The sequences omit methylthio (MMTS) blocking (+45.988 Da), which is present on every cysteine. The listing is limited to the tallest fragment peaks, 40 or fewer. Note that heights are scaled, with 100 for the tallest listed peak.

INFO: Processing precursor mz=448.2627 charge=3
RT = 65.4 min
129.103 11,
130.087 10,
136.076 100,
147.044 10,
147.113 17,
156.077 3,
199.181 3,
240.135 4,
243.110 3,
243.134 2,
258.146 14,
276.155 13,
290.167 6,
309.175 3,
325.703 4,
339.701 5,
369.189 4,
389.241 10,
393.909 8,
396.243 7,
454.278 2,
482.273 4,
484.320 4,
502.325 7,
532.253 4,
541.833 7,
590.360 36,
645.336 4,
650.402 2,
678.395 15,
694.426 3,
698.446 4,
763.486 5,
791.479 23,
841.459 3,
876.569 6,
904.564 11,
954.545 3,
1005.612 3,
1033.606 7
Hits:
1) YPDRIPVIIEK - 0.99
Mass error: +0.5 ppm | Cleavages seen: 9 of 10 | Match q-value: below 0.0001 | Measured neutral mass: 1341.766 Da | Residues whose order the peaks leave open: P6-V7
Identified fragments:
129.103 → y1-H2O
130.087 → y1-NH3
136.076 → imm(Y)
147.113 → y1
243.134 → int. IE
258.146 → y2-H2O
276.155 → y2
369.189 → int. PDR
389.241 → y3
393.909 → y10³⁺
482.273 → int. PDRI
484.320 → y8²⁺
502.325 → y4
532.253 → b4
541.833 → y9²⁺
590.360 → y10²⁺
645.336 → b5
678.395 → int. PDRIPV
698.446 → y6
841.459 → b7
954.545 → b8

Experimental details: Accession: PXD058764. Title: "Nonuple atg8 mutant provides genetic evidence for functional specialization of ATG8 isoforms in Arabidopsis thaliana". The sample material stems from Arabidopsis thaliana. Proteolysis was carried out with trypsin. Recorded with HCD fragmentation (instrument: Orbitrap Exploris 480).